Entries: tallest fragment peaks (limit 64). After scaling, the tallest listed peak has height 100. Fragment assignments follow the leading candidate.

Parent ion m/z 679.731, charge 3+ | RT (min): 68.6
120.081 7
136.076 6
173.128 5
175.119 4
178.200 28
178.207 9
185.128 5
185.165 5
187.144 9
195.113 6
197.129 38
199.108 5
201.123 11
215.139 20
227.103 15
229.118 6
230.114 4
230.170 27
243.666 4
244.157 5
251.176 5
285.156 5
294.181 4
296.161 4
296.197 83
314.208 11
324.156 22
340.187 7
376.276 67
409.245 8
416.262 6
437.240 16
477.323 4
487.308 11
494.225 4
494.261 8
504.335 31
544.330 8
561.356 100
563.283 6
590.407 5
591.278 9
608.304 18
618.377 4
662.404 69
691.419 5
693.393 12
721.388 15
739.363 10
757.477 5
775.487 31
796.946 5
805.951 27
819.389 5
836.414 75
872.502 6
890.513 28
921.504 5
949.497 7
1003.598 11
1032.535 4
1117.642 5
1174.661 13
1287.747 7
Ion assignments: 173.13 [TV-28 internal], 187.14 [a2], 195.11 [PP internal], 197.13 [b2-18], 199.11 [PE-28 internal], 201.12 [TV internal], 215.14 [b2], 227.10 [PE internal], 229.12 [LD internal], 230.17 [cleaved tag], 244.16 [y2-17^2], 285.16 [LGN internal], 296.20 [b3-18], 314.21 [b3], 324.16 [PPE internal], 340.19 [PEL internal], 376.28 [y1], 437.24 [LPPE internal], 487.31 [y2-17], 494.26 [PPELG internal], 504.34 [y2], 544.33 [y3-17], 561.36 [y3], 608.30 [PPELGN internal], 662.40 [y4], 757.48 [y5-18], 775.49 [y5], 796.95 [y13-18^2], 805.95 [y13^2], 872.50 [y6-18], 890.51 [y6], 1003.60 [y7], 1117.64 [y8], 1174.66 [y9], 1287.75 [y10]
Peptide: LTVLPPELGNLDLTGQK(+229.16) (0.99)
Monoisotopic mass: 2036.1720 Da
Cleavages seen: 13 of 16
Protein's organism: Mus musculus
Observed mass: 2036.171 Da

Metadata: Taxon: Mus musculus. Experimental condition: run type: fraction series; material: liver; genotype: Hlcs floxed; time: 24 h fasted; tmt mix: eGFP-injected control and iCre-injected Hlcs liver knockout; fraction: 5. Enzyme used for proteolysis: trypsin. The mass spectrometer used was Orbitrap Fusion Lumos, with HCD as the fragmentation method.